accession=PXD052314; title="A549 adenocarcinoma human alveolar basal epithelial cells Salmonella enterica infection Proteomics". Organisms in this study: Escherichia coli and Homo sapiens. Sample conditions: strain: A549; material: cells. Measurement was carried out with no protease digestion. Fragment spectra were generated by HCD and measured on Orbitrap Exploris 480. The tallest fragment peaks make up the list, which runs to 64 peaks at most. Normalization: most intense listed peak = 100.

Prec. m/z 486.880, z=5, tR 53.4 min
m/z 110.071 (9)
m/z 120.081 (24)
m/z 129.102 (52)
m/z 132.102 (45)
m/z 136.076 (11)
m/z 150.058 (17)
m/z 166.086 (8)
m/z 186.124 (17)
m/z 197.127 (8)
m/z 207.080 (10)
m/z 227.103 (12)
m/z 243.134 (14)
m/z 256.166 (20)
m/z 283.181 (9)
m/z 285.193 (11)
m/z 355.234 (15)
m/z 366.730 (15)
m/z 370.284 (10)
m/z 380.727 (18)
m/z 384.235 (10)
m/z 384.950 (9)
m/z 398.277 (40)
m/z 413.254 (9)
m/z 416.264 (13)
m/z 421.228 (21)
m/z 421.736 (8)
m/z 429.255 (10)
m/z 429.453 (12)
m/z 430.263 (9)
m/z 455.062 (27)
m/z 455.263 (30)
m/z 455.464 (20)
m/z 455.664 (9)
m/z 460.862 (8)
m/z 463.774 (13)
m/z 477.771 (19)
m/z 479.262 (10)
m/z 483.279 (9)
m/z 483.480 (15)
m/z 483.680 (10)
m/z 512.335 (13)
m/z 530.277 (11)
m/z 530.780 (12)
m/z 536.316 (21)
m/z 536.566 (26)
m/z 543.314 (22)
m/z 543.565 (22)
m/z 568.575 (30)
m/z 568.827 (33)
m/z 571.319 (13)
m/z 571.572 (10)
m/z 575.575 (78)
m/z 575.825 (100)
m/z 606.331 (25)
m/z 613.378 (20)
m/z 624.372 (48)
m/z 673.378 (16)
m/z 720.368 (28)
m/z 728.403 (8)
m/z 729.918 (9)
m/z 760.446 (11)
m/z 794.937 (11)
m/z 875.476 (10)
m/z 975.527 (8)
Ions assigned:
120.08 b2-NH3 2+
132.10 y1
136.08 immonium Y
243.13 y2-H2O
283.18 b6-H2O 2+
384.24 b4
421.23 b8 2+
455.26 y11 3+
477.77 b9 2+
483.28 precursor-H2O 5+
483.48 precursor-NH3 5+
483.68 precursor-NH3 5+ 13C
512.34 b5
673.38 y11-H2O 2+
729.92 y12-H2O 2+
Match: VRGAKAEEILEKGLKVREYEL - 0.90
Chemical formula: C108H184N30O33
Calculated monoisotopic mass: 2429.3642 Da
Backbone bonds with an ion: 6 of 20
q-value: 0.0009
Protein match: Large ribosomal subunit protein uL5 (RPL11, P62913)
Position in protein: 74-94
Protein's organism: Homo sapiens
Neutral mass: 2429.364 Da
Likely also present: GKVIPELNGKLTGM (3+), giving y1 150.06, b2 186.12, y2 207.08, b3 285.19, b4 398.28, y6 606.33, b6 624.37, y7 720.37